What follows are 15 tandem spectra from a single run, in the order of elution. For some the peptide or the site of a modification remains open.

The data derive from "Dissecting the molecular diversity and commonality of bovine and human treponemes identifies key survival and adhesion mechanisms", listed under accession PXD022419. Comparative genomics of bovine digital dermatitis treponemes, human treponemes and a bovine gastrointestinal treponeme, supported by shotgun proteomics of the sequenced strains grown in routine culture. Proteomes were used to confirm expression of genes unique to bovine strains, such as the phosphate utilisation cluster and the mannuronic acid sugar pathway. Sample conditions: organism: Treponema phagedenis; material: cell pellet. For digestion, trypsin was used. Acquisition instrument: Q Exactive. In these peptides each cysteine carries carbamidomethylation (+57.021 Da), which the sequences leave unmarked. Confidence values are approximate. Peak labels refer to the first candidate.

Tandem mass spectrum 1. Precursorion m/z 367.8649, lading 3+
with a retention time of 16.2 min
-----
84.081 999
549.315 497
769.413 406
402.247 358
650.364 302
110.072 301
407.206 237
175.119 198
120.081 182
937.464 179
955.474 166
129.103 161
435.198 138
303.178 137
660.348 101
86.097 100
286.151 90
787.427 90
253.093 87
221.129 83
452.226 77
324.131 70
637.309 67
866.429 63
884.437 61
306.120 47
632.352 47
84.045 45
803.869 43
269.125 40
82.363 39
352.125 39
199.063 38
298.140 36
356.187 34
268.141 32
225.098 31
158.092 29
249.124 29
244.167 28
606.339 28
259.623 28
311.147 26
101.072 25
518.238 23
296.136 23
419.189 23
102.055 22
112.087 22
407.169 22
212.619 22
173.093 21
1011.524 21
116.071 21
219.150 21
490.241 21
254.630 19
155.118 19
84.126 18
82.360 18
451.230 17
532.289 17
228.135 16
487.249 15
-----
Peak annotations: immonium Q-NH3 at 84.045 | immonium K-NH3 at 84.081 | immonium Q at 101.072 | immonium H at 110.072 | immonium R-NH3 at 112.087 | immonium F at 120.081 | y1-NH3 at 158.092 | y1 at 175.119 | TF-CO internal at 221.129 | DH-CO internal at 225.098 | VQ internal at 228.135 | TF internal at 249.124 | DH internal at 253.093 | y2-NH3 at 286.151 | b3-NH3 at 298.140 | y2 at 303.178 | ADH internal at 324.131 | y3 at 402.247 | b4-NH3 at 435.198 | b4 at 452.226 | y8++ at 487.249 | y4-NH3 at 532.289 | y4 at 549.315 | y5-H2O at 632.352 | y5 at 650.364 | y6-H2O at 769.413 | y6 at 787.427 | y7-H2O at 884.437 | y8-H2O at 955.474
Top hit: KADHTFVQR
P(correct): 99%
Calculated mass: 1100.5727 Da; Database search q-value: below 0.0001

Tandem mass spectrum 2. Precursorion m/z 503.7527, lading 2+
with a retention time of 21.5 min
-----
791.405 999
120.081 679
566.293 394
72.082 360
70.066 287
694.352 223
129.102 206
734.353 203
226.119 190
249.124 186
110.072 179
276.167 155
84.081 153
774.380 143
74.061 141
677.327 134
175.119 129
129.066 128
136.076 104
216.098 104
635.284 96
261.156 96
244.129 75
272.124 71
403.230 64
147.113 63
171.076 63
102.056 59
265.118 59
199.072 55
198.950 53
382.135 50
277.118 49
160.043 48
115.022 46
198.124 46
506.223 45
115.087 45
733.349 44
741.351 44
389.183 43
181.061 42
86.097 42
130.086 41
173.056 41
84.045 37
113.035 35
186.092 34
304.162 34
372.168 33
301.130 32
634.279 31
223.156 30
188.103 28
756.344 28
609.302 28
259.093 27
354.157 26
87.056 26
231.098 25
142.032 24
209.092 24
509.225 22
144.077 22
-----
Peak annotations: immonium P at 70.066 | immonium V at 72.082 | a1 at 74.061 | immonium E-H2O at 84.045 | immonium N at 87.056 | immonium E at 102.056 | immonium Y at 136.076 | y1 at 175.119 | a2 at 188.103 | PQ-CO internal at 198.124 | b2-NH3 at 199.072 | b2 at 216.098 | PQ internal at 226.119 | y2 at 304.162 | PQY internal at 389.183 | y3 at 403.230 | y4 at 566.293 | y5-NH3 at 677.327 | y5 at 694.352 | y6-NH3 at 774.380 | y6 at 791.405
Top hit: TNPQYVER
P(correct): 99%
Calculated mass: 1005.4880 Da; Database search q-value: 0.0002
Likely co-fragmented peptide: DGVVQDDTR/2 at m/z 502.74, with b2 at 173.056 | b3 at 272.124 | y2 at 276.167 | y4 at 506.223 | y5 at 634.279 | y6 at 733.349

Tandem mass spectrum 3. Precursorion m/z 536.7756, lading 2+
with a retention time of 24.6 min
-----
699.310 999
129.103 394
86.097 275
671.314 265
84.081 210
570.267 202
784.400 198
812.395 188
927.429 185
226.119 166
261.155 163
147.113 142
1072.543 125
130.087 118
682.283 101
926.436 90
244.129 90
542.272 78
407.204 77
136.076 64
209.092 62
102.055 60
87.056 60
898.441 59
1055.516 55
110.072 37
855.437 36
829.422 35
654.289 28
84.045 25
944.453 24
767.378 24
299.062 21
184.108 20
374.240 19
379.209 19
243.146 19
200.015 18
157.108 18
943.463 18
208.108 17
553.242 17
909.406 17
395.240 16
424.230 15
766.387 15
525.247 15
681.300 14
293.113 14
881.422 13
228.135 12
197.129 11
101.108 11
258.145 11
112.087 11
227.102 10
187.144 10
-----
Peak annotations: immonium E-H2O at 84.045 | immonium K-NH3 at 84.081 | immonium L/I at 86.097 | immonium N at 87.056 | immonium K at 101.108 | immonium E at 102.055 | immonium R-NH3 at 112.087 | y1-H2O at 129.103 | y1-NH3 at 130.087 | immonium Y at 136.076 | y1 at 147.113 | IN internal at 228.135 | y2-H2O at 243.146 | y2-NH3 at 244.129 | y2 at 261.155 | YE internal at 293.113 | y3 at 374.240 | a3 at 379.209 | b3 at 407.204 | a4 at 542.272 | b4-NH3 at 553.242 | b4 at 570.267 | a5 at 671.314 | b5-H2O at 681.300 | b5-NH3 at 682.283 | b5 at 699.310 | a6 at 784.400 | b6 at 812.395 | a7 at 898.441 | b7-NH3 at 909.406 | b7 at 926.436 | p at 1072.543
Top hit: RSYYEINK
P(correct): 50%
Lower-ranked matches: RSYYELNK [50%]

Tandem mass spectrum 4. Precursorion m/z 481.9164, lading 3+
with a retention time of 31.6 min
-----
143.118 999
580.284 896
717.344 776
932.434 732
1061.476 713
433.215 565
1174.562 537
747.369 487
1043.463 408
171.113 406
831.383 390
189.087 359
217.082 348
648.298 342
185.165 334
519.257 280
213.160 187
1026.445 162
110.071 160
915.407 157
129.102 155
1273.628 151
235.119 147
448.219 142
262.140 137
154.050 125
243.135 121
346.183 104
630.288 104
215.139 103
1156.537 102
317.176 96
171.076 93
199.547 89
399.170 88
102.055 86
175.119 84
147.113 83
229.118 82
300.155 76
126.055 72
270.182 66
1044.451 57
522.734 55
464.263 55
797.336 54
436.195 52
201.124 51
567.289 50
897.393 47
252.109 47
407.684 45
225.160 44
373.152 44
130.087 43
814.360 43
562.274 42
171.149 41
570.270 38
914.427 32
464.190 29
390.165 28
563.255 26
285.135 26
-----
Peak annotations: immonium E at 102.055 | immonium H at 110.071 | a2 at 143.118 | b2 at 171.113 | y1 at 175.119 | VL-CO internal at 185.165 | VL internal at 213.160 | LE-CO internal at 215.139 | LE internal at 243.135 | NH internal at 252.109 | b3 at 270.182 | HF internal at 285.135 | y3 at 346.183 | y7-NH3++ at 407.684 | y4 at 433.215 | y5-H2O at 562.274 | y5-NH3 at 563.255 | y5 at 580.284 | y6 at 717.344 | y7-NH3 at 814.360 | y7 at 831.383 | y8-H2O at 914.427 | y8-NH3 at 915.407 | y8 at 932.434 | y9-H2O at 1043.463 | y9-NH3 at 1044.451 | y9 at 1061.476 | y10 at 1174.562 | y11 at 1273.628
Top hit: AVVLETNHFSGNR
P(correct): 99%
Calculated mass: 1442.7266 Da; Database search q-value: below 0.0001
Likely co-fragmented peptide: SEVEAWDK/2 at m/z 482.22, with y1 at 147.113 | b2 at 217.082 | y2 at 262.140 | y3 at 448.219 | y4 at 519.257 | y5 at 648.298 | y6 at 747.369

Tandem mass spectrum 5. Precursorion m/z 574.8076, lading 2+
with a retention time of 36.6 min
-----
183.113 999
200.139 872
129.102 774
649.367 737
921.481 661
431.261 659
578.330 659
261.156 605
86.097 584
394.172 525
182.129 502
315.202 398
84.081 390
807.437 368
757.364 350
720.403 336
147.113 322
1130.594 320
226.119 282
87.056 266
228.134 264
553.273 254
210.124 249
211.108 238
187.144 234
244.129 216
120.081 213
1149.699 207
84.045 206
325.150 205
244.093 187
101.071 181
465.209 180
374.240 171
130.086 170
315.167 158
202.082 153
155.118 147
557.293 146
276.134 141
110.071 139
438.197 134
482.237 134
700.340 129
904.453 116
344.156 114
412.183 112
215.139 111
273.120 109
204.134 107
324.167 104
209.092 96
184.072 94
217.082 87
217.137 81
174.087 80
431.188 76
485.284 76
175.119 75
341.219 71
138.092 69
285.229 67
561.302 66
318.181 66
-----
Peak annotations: immonium Q-NH3 at 84.045 | immonium K-NH3 at 84.081 | immonium L/I at 86.097 | immonium N at 87.056 | a1 at 101.071 | immonium F at 120.081 | y1-H2O at 129.102 | y1-NH3 at 130.086 | y1 at 147.113 | NS-CO internal at 174.087 | NS-H2O internal at 184.072 | a2 at 200.139 | NS internal at 202.082 | b2-H2O at 210.124 | b2-NH3 at 211.108 | b2 at 228.134 | y2-NH3 at 244.129 | y2 at 261.156 | NSA internal at 273.120 | AFG internal at 276.134 | FGL internal at 318.181 | b3-H2O at 324.167 | b3-NH3 at 325.150 | NSAA internal at 344.156 | y3 at 374.240 | b4-NH3 at 412.183 | y4 at 431.261 | b5-H2O at 482.237 | b6-H2O at 553.273 | y5-NH3 at 561.302 | y5 at 578.330 | y6 at 649.367 | b7-H2O at 700.340 | y7 at 720.403 | b8-H2O at 757.364 | y8 at 807.437 | y9-NH3 at 904.453 | y9 at 921.481
Top hit: QVNSAAFGLNK
P(correct): 99%
Calculated mass: 1147.5986 Da; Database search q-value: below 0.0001

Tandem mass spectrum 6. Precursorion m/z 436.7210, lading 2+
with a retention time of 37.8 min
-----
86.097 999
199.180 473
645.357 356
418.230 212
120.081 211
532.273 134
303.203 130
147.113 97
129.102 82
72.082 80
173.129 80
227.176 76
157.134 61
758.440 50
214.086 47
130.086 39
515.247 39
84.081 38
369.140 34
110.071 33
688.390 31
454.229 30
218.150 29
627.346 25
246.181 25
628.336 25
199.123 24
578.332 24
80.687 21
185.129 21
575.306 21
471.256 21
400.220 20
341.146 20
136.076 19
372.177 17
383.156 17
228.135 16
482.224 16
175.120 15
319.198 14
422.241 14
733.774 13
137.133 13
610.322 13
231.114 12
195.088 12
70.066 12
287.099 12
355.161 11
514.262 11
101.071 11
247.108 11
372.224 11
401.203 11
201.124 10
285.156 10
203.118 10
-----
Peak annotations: immonium V at 72.082 | immonium K-NH3 at 84.081 | immonium Q at 101.071 | immonium F at 120.081 | y1-H2O at 129.102 | y1-NH3 at 130.086 | y1 at 147.113 | b2-CH4SO at 231.114 | y3 at 422.241 | y5 at 578.332
Top hit: FM(+15.99)GVQFK
P(correct): 90%
Calculated mass: 871.4262 Da; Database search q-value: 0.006

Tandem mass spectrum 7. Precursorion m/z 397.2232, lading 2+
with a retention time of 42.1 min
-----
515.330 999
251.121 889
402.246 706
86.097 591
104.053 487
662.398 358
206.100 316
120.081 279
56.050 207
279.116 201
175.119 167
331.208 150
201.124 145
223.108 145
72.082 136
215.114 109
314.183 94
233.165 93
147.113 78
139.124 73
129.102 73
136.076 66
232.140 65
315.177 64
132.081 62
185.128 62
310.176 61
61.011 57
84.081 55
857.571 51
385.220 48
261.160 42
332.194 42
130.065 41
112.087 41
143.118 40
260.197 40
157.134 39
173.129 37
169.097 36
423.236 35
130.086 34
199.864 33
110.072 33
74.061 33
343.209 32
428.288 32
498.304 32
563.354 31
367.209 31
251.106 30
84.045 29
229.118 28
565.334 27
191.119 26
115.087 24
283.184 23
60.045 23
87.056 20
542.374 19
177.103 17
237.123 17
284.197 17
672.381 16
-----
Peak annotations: immonium V at 72.082 | immonium L/I at 86.097 | immonium M at 104.053 | immonium R-NH3 at 112.087 | immonium F at 120.081 | IA-CO internal at 157.134 | y1 at 175.119 | IA internal at 185.128 | y2-NH3 at 215.114 | y2 at 232.140 | FI-CO internal at 233.165 | a2 at 251.121 | FI internal at 261.160 | b2 at 279.116 | IAV internal at 284.197 | y3-NH3 at 314.183 | y3 at 331.208 | FIA internal at 332.194 | y4-NH3 at 385.220 | y4 at 402.246 | y5-NH3 at 498.304 | y5 at 515.330 | y6 at 662.398
Top hit: MFIAVGR
P(correct): 99%
Calculated mass: 792.4316 Da; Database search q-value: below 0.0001

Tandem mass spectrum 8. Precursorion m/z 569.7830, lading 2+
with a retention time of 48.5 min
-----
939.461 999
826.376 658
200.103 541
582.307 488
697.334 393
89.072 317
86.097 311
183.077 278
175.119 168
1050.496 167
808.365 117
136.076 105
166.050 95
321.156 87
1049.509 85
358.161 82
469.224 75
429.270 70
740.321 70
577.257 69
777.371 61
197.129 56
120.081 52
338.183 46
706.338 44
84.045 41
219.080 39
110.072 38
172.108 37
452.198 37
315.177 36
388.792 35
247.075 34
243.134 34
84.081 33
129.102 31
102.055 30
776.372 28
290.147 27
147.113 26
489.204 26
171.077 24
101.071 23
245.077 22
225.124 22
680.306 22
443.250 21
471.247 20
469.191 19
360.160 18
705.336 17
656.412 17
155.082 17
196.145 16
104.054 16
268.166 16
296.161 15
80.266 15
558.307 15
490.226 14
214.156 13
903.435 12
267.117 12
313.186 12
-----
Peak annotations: immonium E-H2O at 84.045 | immonium L/I at 86.097 | immonium Q at 101.071 | immonium E at 102.055 | immonium M at 104.054 | immonium Y at 136.076 | a2 at 172.108 | y1 at 175.119 | b2-NH3 at 183.077 | b2 at 200.103 | IE-H2O internal at 225.124 | IE internal at 243.134 | ED internal at 245.077 | b3-NH3 at 296.161 | b3 at 313.186 | y2-NH3 at 321.156 | y2 at 338.183 | IED internal at 358.161 | DLM internal at 360.160 | y3-NH3 at 452.198 | y3 at 469.224 | IEDL internal at 471.247 | EDLM internal at 489.204 | y4 at 582.307 | y5-NH3 at 680.306 | y5 at 697.334 | y6-H2O at 808.365 | y6 at 826.376 | y7 at 939.461 | y8-H2O at 1049.509 | y8-NH3 at 1050.496
Top hit: AQIEDLMYR
P(correct): 99%
Calculated mass: 1137.5488 Da; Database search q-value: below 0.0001

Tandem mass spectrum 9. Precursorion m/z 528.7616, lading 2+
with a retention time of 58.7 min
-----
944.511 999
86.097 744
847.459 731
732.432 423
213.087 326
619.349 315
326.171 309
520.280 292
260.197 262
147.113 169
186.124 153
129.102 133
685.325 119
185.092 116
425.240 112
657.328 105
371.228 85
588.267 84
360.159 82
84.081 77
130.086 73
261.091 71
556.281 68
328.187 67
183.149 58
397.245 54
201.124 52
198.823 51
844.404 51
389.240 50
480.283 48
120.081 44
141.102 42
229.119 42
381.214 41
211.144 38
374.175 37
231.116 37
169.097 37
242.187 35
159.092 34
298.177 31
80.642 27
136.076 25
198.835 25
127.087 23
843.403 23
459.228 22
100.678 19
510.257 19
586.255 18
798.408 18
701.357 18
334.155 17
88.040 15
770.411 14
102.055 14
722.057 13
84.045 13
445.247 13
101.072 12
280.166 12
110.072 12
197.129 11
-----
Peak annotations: immonium E-H2O at 84.045 | immonium K-NH3 at 84.081 | immonium E at 102.055 | immonium F at 120.081 | y1-H2O at 129.102 | y1-NH3 at 130.086 | y1 at 147.113 | immonium W at 159.092 | a2 at 186.124 | y3 at 381.214 | y4 at 510.257 | y5 at 657.328 | y6 at 843.403
Top hit: NVWFESFK
P(correct): 90%
Calculated mass: 1055.5076 Da; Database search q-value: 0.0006
Likely co-fragmented peptide: IPDIVMELK/2 at m/z 529.30, with b2 at 211.144 | y2 at 260.197 | b3 at 326.171 | y3 at 389.240 | y4 at 520.280 | y5 at 619.349 | y6 at 732.432 | b7 at 798.408 | y7 at 847.459 | y8 at 944.511

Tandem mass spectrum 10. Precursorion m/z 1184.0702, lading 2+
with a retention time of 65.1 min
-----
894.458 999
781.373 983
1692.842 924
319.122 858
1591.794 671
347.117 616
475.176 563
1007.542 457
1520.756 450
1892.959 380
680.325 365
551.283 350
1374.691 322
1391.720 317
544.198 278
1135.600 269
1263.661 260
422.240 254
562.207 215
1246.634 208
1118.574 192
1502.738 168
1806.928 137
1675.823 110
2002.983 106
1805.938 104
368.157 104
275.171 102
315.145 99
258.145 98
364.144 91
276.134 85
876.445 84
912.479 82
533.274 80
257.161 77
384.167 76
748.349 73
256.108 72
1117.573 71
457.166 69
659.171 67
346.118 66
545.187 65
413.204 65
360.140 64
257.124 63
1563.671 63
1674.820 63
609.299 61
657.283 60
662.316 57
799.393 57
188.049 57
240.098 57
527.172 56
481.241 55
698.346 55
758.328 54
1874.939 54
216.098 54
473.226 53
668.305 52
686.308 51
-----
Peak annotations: QS internal at 216.098 | QQ internal at 257.124 | y2-H2O at 257.161 | y2-NH3 at 258.145 | y2 at 275.171 | FQ internal at 276.134 | WQ internal at 315.145 | a2 at 319.122 | b2 at 347.117 | TEE internal at 360.140 | y3 at 422.240 | b3-H2O at 457.166 | LTEE internal at 473.226 | b3 at 475.176 | y4-H2O at 533.274 | b4-H2O at 544.198 | b4-NH3 at 545.187 | y4 at 551.283 | b4 at 562.207 | b5-H2O at 657.283 | y5-H2O at 662.316 | y5 at 680.325 | b6-H2O at 758.328 | y6 at 781.373 | y7-H2O at 876.445 | y7 at 894.458 | y8 at 1007.542 | y9-NH3 at 1118.574 | y9 at 1135.600 | y10-NH3 at 1246.634 | y10 at 1263.661 | y11-NH3 at 1374.691 | y11 at 1391.720 | y12-H2O at 1502.738 | y12 at 1520.756 | y13 at 1591.794 | y14-H2O at 1674.820 | y14-NH3 at 1675.823 | y14 at 1692.842 | y15 at 1805.938 | y15 isotope at 1806.928 | y16-H2O at 1874.939 | y16 at 1892.959
Top hit: CWQSLTAEQQQILTEEFQK
P(correct): 99%
Calculated mass: 2366.1213 Da; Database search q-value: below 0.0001

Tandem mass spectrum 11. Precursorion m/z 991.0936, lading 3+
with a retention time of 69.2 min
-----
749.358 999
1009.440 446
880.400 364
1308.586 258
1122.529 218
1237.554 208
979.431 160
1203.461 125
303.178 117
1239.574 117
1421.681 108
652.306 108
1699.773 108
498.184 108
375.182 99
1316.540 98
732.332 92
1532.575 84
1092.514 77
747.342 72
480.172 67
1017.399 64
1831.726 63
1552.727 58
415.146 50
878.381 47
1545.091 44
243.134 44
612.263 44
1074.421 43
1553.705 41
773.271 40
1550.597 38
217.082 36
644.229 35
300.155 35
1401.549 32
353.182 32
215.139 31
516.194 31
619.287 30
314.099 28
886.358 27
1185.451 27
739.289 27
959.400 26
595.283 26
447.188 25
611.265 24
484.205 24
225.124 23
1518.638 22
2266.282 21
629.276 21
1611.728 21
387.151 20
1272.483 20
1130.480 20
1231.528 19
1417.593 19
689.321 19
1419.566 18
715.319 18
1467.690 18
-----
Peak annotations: TL internal at 215.139 | b2 at 217.082 | LAD internal at 300.155 | y2 at 303.178 | b3-H2O at 314.099 | y6++ at 375.182 | b4-H2O at 415.146 | PGYE internal at 447.188 | b5-H2O at 516.194 | y4 at 595.283 | y10++ at 619.287 | b6-H2O at 629.276 | y5 at 652.306 | y6-NH3 at 732.332 | y6 at 749.358 | y7 at 880.400 | y8 at 1009.440 | y9 at 1122.529 | y10 at 1237.554 | b11 at 1272.483 | y11 at 1308.586 | b12-H2O at 1401.549 | b12 at 1419.566 | y12 at 1421.681 | b13-H2O at 1532.575 | b13 at 1550.597 | y13 at 1552.727 | y14 at 1699.773 | b16-H2O at 1831.726
Top hit: ESDTTLEDEDHFMLADIEMPGYEQR
P(correct): 99%
Calculated mass: 2970.2535 Da; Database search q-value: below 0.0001
Likely co-fragmented peptide: ELQSGDLFITMGAGDNWK/2 at m/z 991.47, with b2 at 243.134 | y7 at 747.342 | y8 at 878.381 | y9 at 979.431 | y10 at 1092.514 | y13 at 1467.690

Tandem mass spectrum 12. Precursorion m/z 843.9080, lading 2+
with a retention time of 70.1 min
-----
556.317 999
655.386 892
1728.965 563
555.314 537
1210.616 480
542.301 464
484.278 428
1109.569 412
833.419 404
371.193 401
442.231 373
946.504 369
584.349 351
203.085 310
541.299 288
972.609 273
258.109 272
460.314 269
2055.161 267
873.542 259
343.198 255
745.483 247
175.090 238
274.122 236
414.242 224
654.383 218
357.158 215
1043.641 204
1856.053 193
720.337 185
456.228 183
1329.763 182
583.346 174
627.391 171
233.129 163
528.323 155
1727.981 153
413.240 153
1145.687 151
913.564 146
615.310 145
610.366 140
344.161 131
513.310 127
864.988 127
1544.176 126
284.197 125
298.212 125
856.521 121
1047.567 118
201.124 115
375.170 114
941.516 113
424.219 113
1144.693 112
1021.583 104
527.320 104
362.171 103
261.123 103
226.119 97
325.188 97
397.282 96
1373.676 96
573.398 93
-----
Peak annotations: y2-NH3 at 201.124 | y7 at 720.337 | y8 at 833.419 | y9 at 946.504 | y10 at 1109.569 | y11 at 1210.616 | y12 at 1373.676
Top hit: ESPYTYIINEMAGAK
P(correct): 90%
Calculated mass: 1685.7971 Da; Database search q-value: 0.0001
Likely co-fragmented peptide: MAATVAQKPGLMGQTAVQTAISILK/3 at m/z 843.47, with b2 at 203.085 | b3 at 274.122 | b4 at 375.170 | y4 at 460.314 | y5 at 573.398 | y7 at 745.483 | y8 at 873.542 | y9 at 972.609 | y10 at 1043.641 | y11 at 1144.693 | y17 at 1727.981 | y20 at 2055.161

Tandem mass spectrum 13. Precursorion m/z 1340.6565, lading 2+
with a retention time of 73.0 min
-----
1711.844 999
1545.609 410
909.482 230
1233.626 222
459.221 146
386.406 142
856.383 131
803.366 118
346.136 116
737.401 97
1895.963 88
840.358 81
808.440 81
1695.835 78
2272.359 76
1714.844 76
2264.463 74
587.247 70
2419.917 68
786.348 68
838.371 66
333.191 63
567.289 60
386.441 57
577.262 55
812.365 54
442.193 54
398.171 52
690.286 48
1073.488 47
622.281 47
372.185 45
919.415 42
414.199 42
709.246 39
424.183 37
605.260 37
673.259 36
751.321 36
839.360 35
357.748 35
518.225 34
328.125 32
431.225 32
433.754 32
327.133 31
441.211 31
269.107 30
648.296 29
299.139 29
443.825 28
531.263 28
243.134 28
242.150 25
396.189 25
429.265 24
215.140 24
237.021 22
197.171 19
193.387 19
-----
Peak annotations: IT internal at 215.140 | AGL internal at 242.150 | YY-CO internal at 299.139 | YY internal at 327.133 | b4-H2O at 328.125 | y2 at 333.191 | b4 at 346.136 | SGNI internal at 372.185 | YYA internal at 398.171 | a5 at 431.225 | b5-H2O at 441.211 | b5-NH3 at 442.193 | b5 at 459.221 | y4 at 567.289 | b6-NH3 at 605.260 | b6 at 622.281 | y6 at 737.401 | y7 at 808.440 | b8-H2O at 838.371 | b8-NH3 at 839.360 | b8 at 856.383 | y8 at 909.482 | y16 at 1711.844 | y18 at 1895.963
Top hit: SSGNIYYAIPSGNYGNITAGLYAWK
P(correct): 90%
Calculated mass: 2679.2969 Da; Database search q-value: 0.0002

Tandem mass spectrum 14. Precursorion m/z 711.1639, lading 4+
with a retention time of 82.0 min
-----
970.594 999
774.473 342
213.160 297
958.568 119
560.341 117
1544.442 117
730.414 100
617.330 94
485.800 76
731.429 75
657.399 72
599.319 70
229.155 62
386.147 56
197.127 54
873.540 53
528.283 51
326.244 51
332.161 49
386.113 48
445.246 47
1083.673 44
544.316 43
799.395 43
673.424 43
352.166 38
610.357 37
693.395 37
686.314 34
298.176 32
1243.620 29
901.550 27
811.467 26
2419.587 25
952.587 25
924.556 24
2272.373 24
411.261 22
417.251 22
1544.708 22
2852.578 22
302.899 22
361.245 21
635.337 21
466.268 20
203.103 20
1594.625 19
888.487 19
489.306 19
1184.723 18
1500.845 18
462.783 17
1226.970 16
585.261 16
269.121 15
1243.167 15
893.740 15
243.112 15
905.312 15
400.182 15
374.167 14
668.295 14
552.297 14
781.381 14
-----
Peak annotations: PV internal at 197.127 | b2 at 213.160 | PVT internal at 298.176 | b3 at 326.244 | PAY internal at 332.161 | y3 at 361.245 | GTQS internal at 374.167 | TIPV internal at 411.261 | IPAY internal at 445.246 | y9++ at 485.800 | y4 at 489.306 | y5 at 560.341 | PVTLAQ internal at 610.357 | PAYLTA internal at 617.330 | b6 at 657.399 | y6 at 673.424 | y7 at 774.473 | y8 at 873.540 | b9-H2O at 924.556 | y9-H2O at 952.587 | y9 at 970.594 | y10 at 1083.673 | y11 at 1184.723
Top hit: VLIPAYLTAIGTQSSAATIPVTLAQTIK
P(correct): 90%
Calculated mass: 2840.6263 Da; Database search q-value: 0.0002

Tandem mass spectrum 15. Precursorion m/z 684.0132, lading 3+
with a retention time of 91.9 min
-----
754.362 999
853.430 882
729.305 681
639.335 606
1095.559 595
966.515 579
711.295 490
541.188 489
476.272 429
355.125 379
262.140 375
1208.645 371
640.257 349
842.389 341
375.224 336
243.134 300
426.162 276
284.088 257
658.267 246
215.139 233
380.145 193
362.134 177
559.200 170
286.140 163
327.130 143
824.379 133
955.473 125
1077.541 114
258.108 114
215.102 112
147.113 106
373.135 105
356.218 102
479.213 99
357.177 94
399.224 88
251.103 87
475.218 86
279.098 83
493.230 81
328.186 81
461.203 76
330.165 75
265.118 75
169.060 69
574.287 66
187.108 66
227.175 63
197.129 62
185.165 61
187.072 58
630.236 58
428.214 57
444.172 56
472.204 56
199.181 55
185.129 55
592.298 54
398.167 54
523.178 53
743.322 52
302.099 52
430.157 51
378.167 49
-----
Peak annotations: y1 at 147.113 | b2-H2O at 169.060 | AI internal at 185.129 | b2 at 187.072 | DV-CO internal at 187.108 | TL-H2O internal at 197.129 | IL-CO internal at 199.181 | DV internal at 215.102 | TL internal at 215.139 | IL internal at 227.175 | LE internal at 243.134 | DY-CO internal at 251.103 | DAA internal at 258.108 | y2 at 262.140 | YT internal at 265.118 | DY internal at 279.098 | b3-H2O at 284.088 | ADV internal at 286.140 | b3 at 302.099 | LVD internal at 328.186 | TLD internal at 330.165 | b4-H2O at 355.125 | ILE internal at 356.218 | AADV internal at 357.177 | DYT-H2O internal at 362.134 | b4 at 373.135 | y3 at 375.224 | VDY internal at 378.167 | DYT internal at 380.145 | DVAI internal at 399.224 | b5-H2O at 426.162 | b5 at 444.172 | y4 at 476.272 | VDYT internal at 479.213 | DYTL internal at 493.230 | b6-H2O at 541.188 | b6 at 559.200 | y5 at 639.335 | b7-H2O at 640.257 | b7 at 658.267 | b8-H2O at 711.295 | b8 at 729.305 | y6 at 754.362 | b9-H2O at 824.379 | b9 at 842.389 | y7 at 853.430 | b10 at 955.473 | y8 at 966.515 | y9-H2O at 1077.541 | y9 at 1095.559 | y10 at 1208.645
Top hit: EGDAADVAILELVDYTLDK
P(correct): 99%
Calculated mass: 2049.0154 Da; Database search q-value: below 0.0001